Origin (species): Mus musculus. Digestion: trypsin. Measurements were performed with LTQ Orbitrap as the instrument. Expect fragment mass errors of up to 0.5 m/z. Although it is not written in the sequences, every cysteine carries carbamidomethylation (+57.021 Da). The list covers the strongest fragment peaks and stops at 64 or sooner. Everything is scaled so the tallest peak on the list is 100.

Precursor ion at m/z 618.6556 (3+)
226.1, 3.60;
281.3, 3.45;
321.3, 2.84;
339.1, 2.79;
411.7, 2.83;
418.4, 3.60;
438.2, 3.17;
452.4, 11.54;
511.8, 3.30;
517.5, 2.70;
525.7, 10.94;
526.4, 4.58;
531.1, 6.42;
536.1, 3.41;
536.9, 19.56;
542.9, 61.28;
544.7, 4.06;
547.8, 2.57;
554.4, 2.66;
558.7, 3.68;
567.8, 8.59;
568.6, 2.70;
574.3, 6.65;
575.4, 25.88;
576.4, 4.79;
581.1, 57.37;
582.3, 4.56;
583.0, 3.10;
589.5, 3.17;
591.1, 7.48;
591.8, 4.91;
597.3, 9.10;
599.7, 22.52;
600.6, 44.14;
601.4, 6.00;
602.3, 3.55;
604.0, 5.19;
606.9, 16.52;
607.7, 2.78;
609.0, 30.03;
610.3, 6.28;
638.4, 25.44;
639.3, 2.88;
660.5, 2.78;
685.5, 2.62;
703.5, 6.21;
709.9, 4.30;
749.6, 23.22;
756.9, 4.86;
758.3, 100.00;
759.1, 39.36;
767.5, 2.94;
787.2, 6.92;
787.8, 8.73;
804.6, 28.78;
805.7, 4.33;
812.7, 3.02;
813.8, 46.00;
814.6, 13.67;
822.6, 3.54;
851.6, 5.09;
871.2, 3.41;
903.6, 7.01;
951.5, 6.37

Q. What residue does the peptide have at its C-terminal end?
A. Lysine, symbol K.

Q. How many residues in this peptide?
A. A total of 16 residues.

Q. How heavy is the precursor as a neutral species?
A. The value is 1852.945 Da, the product of (m/z − 1.00728) and 3.

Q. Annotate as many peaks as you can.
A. 281.3: y2+, 703.5: y6+, 804.6: y7+, 951.5: y8+, 609.0: y10++, 758.3: y13++, 822.6: y14++, 871.2: y15++, 581.1: y15+++, 339.1: b3+, 638.4: b6+, 903.6: b8+, 452.4: b8++, 787.8: b14++, 851.6: b15++, 685.5: y6-H2O+, 321.3: b3-H2O+, 525.7: b9++ or b14+++, 749.6: y13-H2O++ or b7-NH3+, 639.3: b6+ isotope, 805.7: y7+ isotope

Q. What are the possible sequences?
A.
1. LPQPSDQHFTSVVHQK(+6) (0.99)

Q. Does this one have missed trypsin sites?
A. It has none.